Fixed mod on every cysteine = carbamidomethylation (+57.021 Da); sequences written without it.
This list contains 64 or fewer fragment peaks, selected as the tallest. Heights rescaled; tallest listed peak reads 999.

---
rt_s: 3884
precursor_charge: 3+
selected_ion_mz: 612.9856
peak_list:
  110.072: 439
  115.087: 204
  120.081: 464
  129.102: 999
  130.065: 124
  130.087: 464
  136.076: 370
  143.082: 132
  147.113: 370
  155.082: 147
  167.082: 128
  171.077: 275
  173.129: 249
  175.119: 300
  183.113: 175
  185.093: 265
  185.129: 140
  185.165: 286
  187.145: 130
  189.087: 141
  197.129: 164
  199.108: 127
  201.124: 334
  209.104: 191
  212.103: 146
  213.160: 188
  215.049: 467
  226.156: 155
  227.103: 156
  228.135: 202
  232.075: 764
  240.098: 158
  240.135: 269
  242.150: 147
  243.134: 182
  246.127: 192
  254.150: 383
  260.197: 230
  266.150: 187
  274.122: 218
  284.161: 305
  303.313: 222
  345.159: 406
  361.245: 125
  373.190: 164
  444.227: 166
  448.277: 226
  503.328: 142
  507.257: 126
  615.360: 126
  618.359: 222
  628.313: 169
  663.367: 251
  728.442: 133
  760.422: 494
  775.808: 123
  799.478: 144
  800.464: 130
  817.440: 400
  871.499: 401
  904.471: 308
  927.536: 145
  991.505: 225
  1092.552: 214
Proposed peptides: {"ACLVTTVTSSGPSQSTIK": "99%"}
Mods: only the fixed ones | Calculated mass: 1835.9299 Da | Precursor error: +2.8 ppm | Intensity explained: 37% | Bonds covered: 13 of 17 | Source protein: WD repeat-containing protein 11 (Wdr11, Q8K1X1) | Residues: 1033-1050 | Precursor neutral mass: 1835.935 Da | Order not shown by the fragments: A1-C2, T5-V7, S13-Q14
Annotated peaks: 147.11 y_1 | 260.20 y_2 | 361.25 y_3 | 448.28 y_4 | 663.37 y_6 | 760.42 y_7 | 817.44 y_8 | 904.47 y_9 | 991.51 y_10 | 1092.55 y_11 | 232.08 b_2 | 345.16 b_3 | 444.23 b_4 | 129.10 y_1-18 | 130.09 y_1-17 | 628.31 b_6-18 | 373.19 internal CLV

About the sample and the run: The sample is from Mus musculus. The sample: strain: C57BL/6J; material: isolated lung alveolar type 2 cells; genotype: Sftpc I73T knock-in (I73T/CreERT). Digestion enzyme: trypsin. Note that the data were acquired on Q Exactive HF with HCD fragmentation.